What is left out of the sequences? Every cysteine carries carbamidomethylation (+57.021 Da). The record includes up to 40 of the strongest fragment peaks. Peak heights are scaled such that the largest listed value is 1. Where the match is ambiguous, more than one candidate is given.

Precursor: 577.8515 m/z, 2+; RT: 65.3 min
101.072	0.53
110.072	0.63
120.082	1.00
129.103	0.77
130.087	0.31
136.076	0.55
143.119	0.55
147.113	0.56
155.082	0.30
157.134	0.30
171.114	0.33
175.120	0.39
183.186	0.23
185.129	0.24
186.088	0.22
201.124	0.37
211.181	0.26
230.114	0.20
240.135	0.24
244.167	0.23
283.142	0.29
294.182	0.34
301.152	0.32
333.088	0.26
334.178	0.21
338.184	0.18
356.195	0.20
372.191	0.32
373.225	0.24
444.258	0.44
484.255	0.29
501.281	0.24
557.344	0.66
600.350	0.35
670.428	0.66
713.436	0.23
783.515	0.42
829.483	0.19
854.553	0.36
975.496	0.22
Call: ATQALILAPTR
Est. probability: 0.99
Next best: n/a
Modified residues: none | Elemental formula: C51H91N15O15 | Calculated mass: 1153.6819 Da | Precursor error: +5.7 ppm | Backbone bonds with an ion: 7 of 10 | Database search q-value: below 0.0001 | From protein: ATP-dependent RNA helicase eIF4A (TIF1, P87206) | Protein's organism: Candida albicans | Measured neutral mass: 1153.688 Da
Peaks accounted for:
y1	175.120
y3	373.225
y4	444.258
y5	557.344
y6	670.428
y7	783.515
y8	854.553
b3	301.152
b4	372.191
y3-NH3	356.195
b2-H2O	155.082
b3-H2O	283.142
imm Q	101.072

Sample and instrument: The sample derives from Candida albicans. Conditions of this sample: material: isolated mitochondria; extract: FASP trypsin digest. The sample was digested using trypsin. Instrument: LTQ Orbitrap Elite, HCD.